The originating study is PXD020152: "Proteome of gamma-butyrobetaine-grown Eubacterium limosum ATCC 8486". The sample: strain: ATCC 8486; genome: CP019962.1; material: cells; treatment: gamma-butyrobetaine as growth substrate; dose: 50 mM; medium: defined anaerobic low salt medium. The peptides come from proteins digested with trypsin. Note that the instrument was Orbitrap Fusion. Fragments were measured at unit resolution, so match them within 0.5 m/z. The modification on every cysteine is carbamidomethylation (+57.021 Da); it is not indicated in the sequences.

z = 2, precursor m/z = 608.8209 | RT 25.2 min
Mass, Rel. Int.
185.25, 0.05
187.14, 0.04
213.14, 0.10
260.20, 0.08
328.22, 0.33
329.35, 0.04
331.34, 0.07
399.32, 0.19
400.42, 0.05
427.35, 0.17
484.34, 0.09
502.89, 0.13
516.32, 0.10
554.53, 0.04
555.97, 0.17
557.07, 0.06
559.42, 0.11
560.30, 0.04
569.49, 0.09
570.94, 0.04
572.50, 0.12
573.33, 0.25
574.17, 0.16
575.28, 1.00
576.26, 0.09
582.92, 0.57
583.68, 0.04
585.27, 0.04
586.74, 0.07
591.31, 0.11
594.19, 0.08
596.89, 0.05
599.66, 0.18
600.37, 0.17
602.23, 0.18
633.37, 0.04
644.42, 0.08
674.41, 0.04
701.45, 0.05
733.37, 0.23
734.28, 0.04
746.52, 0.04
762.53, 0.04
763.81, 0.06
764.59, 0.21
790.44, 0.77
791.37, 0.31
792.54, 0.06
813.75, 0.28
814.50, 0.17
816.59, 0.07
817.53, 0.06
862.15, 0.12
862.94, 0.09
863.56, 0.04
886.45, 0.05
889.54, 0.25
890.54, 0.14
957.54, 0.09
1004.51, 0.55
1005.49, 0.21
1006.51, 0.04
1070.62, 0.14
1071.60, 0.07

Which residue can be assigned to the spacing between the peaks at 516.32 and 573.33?
The gap amounts to 57.01; the matching residue is glycine (G) at residue mass 57.02.

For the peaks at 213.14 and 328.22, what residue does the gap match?
A gap of 115.08 fits aspartate (D), residue mass 115.03.

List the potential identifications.
VLDVGCGGGAALK (confidence 99%)

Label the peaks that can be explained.
185.25: a2+ | 213.14: b2+ | 260.20: y2+ | 328.22: b3+ | 331.34: y3+ | 399.32: a4+ | 427.35: b4+ | 484.34: b5+ | 502.89: y11++ | 516.32: y6+ | 559.42: y12++ | 573.33: y7+ | 599.66: precursor-H2O++ | 644.42: b6+ | 701.45: b7+ | 733.37: y8+ | 734.28: y8+ isotope | 790.44: y9+ | 791.37: y9+ isotope | 886.45: b10+ | 889.54: y10+ | 890.54: y10+ isotope | 957.54: b11+ | 1004.51: y11+ | 1005.49: y11+ isotope | 1070.62: b12+ | 1071.60: b12+ isotope